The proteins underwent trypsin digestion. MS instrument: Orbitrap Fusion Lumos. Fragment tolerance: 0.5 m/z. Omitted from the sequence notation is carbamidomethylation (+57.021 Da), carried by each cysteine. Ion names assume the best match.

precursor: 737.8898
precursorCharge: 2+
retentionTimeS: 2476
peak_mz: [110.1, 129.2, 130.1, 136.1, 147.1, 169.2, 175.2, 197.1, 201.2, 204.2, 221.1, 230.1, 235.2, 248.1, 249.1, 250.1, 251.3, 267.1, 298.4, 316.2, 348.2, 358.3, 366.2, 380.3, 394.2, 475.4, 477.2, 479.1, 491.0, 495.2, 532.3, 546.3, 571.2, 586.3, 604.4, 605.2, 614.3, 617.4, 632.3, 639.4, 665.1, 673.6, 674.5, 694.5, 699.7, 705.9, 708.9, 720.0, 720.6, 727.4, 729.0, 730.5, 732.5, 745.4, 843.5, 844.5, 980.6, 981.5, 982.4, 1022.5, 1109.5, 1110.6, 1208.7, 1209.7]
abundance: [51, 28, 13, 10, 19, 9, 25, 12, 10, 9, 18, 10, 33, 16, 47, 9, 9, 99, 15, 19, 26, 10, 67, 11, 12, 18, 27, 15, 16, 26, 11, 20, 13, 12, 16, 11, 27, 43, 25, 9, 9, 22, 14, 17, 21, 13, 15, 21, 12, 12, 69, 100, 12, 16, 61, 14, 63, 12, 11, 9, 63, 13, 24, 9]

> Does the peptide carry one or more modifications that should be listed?
No reportable modification.

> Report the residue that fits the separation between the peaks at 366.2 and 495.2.
The gap amounts to 129.0; the matching residue is glutamate (E) at residue mass 129.0.

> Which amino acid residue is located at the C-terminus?
Arginine (R).

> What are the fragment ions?
y1 +R (175.2), y4 +QAT (475.4), y5 +A (546.3), y6 +A (617.4), y7 +L (730.5), y8 +I (843.5), y9 +H (980.6), y9++ (491.0), y10 +E (1109.5), y11 +V (1208.7), y12++ +H (673.6), b2 +EH (267.1), b3 +V (366.2), b4 +E (495.2), b5 +H (632.3), b6 +I (745.4), b2-H2O (249.1), b3-H2O (348.2), b4-H2O (477.2), b5-H2O (614.3), b6-H2O (727.4), a5 (604.4), prec-H2O++ (729.0), imm(H) (110.1), y8 13C (844.5), y9 13C (981.5), y10 13C (1110.6), y11 13C (1209.7)

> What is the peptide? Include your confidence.
EHVEHILAAQATR, 0.99

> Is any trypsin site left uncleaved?
It has none.

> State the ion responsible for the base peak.
The signal at m/z 730.5 corresponds to y7, namely the last 7 residues (LAAQATR), charge 1+.

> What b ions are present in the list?
b2, b3, b4, b5 and b6.